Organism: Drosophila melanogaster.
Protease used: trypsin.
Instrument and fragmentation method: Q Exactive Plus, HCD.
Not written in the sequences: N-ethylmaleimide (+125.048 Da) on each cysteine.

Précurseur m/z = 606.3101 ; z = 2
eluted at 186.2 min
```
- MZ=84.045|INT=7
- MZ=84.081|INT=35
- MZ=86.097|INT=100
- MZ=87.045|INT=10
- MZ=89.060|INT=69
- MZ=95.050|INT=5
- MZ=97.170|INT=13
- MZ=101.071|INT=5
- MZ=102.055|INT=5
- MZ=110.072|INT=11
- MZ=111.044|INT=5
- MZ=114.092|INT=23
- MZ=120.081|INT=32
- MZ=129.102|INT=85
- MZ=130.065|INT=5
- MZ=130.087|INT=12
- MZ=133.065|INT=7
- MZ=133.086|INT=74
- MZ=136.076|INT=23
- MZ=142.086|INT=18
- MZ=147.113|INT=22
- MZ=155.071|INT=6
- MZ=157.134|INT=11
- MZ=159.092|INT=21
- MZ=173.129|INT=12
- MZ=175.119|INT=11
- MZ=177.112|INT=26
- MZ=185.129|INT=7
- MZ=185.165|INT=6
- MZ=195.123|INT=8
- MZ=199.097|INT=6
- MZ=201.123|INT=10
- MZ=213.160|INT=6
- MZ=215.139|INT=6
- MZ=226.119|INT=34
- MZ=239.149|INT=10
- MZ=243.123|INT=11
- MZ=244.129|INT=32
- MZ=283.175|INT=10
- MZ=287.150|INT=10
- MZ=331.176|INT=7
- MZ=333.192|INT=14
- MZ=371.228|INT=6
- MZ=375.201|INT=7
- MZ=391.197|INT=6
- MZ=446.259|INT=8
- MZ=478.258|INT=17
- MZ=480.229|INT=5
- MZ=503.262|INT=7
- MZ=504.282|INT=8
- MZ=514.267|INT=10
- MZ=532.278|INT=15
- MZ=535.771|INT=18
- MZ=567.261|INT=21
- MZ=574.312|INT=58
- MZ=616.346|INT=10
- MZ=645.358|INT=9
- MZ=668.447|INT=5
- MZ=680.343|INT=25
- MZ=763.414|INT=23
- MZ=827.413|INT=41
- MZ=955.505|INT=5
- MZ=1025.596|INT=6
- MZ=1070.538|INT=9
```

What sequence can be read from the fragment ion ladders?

The precursor at m/z 606.3101, charge 2+, has a neutral mass of 1210.606 Da.

Reading the y ions from the C-terminus, with water plus a proton (19.018) as the start:
y1 147.113: +128.095 = K
y2 333.192: +186.079 = W
y3 480.229: +147.037 = M(+15.99)
y4 567.261: +87.032 = S
y5 680.343: +113.082 = L/I
y6 827.413: +147.070 = F
y7 955.505: +128.092 = K
y8 1070.538: +115.033 = D
End of the y ladder to MH+: 141.07 = V with the terminal +42.01

We read the b series from the N-terminus, starting from a proton (1.007):
b1 142.086: +141.079 = V with the terminal +42.01
b 532.278: +390.192 = a gap, left open
b 645.358: +113.080 = L/I

The matching sequence is [+42.0106]-VDKFISM[+15.9949]WK, which has a calculated mass of 1210.606 Da. Caveat: nothing in these steps tells L from I.

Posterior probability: 99%
Ions assigned: 84.081 immonium K-NH3; 86.097 immonium L/I; 114.092 a1; 120.081 immonium F; 129.102 y1-H2O; 130.087 y1-NH3; 142.086 b1; 147.113 y1; 159.092 immonium W; 333.192 y2; 391.197 DKF internal; 446.259 y7-CH4SO++; 478.258 y7++; 480.229 y3; 503.262 y4-CH4SO; 504.282 a4; 514.267 b4-H2O; 532.278 b4; 535.771 y8++; 567.261 y4; 574.312 prec-CH4SO++; 616.346 y5-CH4SO; 645.358 b5; 680.343 y5; 763.414 y6-CH4SO; 827.413 y6; 955.505 y7; 1070.538 y8